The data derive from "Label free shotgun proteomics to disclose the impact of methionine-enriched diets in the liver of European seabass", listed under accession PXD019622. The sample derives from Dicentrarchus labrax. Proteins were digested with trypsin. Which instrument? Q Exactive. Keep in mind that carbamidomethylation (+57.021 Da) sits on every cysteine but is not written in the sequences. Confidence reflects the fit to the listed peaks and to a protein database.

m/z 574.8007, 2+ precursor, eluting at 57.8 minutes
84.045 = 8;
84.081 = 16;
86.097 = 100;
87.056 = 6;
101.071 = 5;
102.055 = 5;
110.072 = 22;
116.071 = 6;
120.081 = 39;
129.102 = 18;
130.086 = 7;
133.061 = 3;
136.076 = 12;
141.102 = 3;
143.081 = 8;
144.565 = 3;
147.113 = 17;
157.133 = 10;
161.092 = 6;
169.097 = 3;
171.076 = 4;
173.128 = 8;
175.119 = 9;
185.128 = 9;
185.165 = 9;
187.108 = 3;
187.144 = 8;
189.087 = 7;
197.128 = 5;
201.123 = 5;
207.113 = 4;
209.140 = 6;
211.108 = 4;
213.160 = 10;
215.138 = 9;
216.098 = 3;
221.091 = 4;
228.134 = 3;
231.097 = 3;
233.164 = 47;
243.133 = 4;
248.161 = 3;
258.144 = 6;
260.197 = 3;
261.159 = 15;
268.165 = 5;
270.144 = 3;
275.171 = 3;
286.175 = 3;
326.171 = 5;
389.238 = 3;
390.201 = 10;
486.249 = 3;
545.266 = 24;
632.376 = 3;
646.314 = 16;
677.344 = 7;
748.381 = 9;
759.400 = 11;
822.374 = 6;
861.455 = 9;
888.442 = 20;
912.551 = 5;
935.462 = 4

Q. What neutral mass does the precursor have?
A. 1147.587 Da, found by subtracting 1.00728 from the m/z and multiplying the difference by 2.

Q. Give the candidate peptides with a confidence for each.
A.
- FIEITPGSER (prob. 0.99)

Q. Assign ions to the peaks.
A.
84.045,immonium E-H2O
86.097,immonium L/I
102.055,immonium E
120.081,immonium F
175.119,y(1)
187.144,int. IT-CO
197.128,int. IT-H2O
215.138,int. IT
233.164,a(2)
243.133,int. IE
261.159,b(2)
390.201,b(3)
545.266,y(5)
646.314,y(6)
759.400,y(7)
888.442,y(8)

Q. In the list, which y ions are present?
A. y1, y5, y6, y7 and y8.

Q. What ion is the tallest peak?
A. The peak at m/z 86.097 comes from immonium L/I, that is, the immonium ion of leucine or isoleucine.

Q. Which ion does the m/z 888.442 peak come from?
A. mz=888.442; ion=y(8); description=the last 8 residues (EITPGSER), charge 1+

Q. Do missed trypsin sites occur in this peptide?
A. No.